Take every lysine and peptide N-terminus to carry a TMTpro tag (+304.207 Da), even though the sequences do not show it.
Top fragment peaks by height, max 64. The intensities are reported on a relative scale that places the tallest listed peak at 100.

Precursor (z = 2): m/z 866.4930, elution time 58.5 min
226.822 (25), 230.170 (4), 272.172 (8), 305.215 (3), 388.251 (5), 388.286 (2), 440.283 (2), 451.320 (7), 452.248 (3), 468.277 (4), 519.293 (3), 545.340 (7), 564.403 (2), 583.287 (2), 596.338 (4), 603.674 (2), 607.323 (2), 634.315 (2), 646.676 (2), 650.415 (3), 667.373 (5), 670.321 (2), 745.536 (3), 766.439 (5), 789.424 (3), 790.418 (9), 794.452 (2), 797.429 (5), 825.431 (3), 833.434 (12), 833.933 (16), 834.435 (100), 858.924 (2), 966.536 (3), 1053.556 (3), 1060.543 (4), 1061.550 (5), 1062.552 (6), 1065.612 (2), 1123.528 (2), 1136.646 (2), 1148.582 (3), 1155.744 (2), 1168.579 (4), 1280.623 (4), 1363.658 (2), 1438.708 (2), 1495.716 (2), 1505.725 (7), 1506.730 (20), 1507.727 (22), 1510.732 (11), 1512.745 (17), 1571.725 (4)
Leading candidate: YQAVTADDIK
P(correct): 90%
Runners-up: none found
Formula: C65[13C]14H128N14[15N]4O24
Monoisotopic mass: 1730.9700 Da
Precursor mass error: +0.8 ppm
Protein: Protease (Bd1077, Q6MNZ5)
Residues: 432-441
Precursor neutral mass: 1730.971 Da
Order not shown by the fragments: T5-A6
Fragment matches: whole tag 305.215, a_1 440.283, y_1 451.320, b_1 468.277, y_2 564.403, b_2 596.338, b_3 667.373, b_4 766.439, y_4 794.452, y_6 966.536, b_7 1053.556, y_7 1065.612, y_8 1136.646, b_8 1168.579

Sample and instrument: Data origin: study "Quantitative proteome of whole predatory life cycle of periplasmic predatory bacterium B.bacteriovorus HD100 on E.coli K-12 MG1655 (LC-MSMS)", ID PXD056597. The sample was taken from Bdellovibrio bacteriovorus HD100. Conditions of this sample: strain: HD100 and K-12 MG1655; material: cell pellet; genotype: wild type; medium: Ca/HEPES buffer. The proteins had been digested by trypsin. For these measurements the instrument was Orbitrap Fusion Lumos.